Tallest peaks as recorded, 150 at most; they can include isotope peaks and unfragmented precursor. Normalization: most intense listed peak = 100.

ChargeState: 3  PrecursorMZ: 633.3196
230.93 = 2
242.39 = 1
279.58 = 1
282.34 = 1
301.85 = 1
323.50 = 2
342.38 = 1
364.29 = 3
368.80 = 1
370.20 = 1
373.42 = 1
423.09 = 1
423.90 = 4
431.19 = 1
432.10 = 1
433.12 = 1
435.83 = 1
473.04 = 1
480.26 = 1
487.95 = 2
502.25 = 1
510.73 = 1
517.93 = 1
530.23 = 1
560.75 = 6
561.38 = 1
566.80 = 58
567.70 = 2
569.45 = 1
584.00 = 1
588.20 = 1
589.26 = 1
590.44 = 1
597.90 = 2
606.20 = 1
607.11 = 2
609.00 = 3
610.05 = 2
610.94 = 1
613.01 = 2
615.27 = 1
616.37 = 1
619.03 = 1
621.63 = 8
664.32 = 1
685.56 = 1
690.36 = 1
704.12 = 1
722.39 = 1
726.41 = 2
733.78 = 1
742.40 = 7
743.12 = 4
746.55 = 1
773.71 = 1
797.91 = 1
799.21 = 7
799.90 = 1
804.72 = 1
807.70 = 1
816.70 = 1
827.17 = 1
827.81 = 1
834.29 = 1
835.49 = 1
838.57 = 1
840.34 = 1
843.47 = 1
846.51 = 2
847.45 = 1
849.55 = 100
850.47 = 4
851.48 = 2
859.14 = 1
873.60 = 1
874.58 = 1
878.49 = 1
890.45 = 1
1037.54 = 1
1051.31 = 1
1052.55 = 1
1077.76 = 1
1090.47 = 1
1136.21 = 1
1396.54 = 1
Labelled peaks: 423.90 = y7++; 742.40 = y12++; 799.21 = y13++; 849.55 = y14++; 566.80 = y14+++
ID: TVTINC[Trioxidation]PFKTENAQKR (40%) / anything else (60%)

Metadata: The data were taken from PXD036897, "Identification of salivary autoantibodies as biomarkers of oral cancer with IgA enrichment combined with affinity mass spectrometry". Species: Homo sapiens. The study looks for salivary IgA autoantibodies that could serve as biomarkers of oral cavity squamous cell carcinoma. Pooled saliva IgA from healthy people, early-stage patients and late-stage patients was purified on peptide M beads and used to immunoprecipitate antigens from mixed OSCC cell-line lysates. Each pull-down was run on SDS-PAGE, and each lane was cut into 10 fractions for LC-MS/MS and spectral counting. Conditions of this sample: run type: fraction series; strain: OECM-1 and SCC4 cell lysate (mixed); material: antigens immunoprecipitated with salivary IgA; treatment: pull-down with pooled salivary IgA (peptide M beads); extract: SDS-PAGE in-gel tryptic digest; fraction: gel slice 04. Cleavage enzyme: trypsin. The peptide ions were fragmented by CID; the mass spectrometer was LTQ Orbitrap XL. Low-resolution MS/MS; allow 0.5 m/z on fragment masses.